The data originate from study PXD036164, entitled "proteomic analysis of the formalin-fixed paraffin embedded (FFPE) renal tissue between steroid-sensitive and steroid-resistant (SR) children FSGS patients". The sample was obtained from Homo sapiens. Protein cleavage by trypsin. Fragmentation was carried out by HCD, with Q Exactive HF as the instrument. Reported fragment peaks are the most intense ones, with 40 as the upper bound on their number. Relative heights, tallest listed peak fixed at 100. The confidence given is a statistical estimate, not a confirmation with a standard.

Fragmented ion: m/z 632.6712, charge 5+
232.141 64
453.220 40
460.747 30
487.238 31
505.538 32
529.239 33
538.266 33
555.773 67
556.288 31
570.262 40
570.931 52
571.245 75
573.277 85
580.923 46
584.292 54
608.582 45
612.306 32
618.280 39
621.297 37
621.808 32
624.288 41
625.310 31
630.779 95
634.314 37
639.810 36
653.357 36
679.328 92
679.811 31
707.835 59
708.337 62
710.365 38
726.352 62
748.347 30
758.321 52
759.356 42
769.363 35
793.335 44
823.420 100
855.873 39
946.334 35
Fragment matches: nothing assigned
Likeliest peptide: none found